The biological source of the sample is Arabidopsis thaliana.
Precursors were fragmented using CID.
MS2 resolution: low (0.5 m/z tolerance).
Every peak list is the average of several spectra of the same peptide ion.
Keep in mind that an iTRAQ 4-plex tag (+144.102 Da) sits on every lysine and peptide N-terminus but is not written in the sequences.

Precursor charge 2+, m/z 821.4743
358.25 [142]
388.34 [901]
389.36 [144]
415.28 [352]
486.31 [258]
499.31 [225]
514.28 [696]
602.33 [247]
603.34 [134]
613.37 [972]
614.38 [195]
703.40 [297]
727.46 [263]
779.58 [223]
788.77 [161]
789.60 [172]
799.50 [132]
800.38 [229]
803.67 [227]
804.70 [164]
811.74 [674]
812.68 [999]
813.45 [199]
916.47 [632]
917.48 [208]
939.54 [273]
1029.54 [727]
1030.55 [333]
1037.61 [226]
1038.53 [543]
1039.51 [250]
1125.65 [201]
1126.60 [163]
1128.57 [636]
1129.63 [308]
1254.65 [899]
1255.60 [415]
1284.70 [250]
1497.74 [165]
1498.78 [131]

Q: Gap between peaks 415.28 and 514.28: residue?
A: The observed gap, 99.00, agrees with the residue mass of valine (V), 99.07.

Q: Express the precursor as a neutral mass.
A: Multiplying (m/z − 1.00728) by 2 gives a neutral mass of 1640.934 Da.

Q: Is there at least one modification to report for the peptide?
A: Nope.

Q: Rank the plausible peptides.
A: GGVGVVIVNGEEPK [0.99]

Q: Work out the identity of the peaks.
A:
  358.25 b3
  388.34 y2
  389.36 y2 isotope
  415.28 b4
  486.31 a5
  499.31 y3-H2O
  514.28 b5
  613.37 b6
  703.40 y5
  800.38 y6-NH3
  812.68 parent-H2O(2+)
  916.47 y7
  917.48 y7 isotope
  939.54 b9
  1029.54 y8
  1030.55 y8 isotope
  1125.65 b11
  1126.60 b11 isotope
  1128.57 y9
  1129.63 y9 isotope
  1254.65 b12
  1255.60 b12 isotope
  1284.70 y11

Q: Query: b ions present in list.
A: b3, b4, b5, b6, b9, b11 and b12.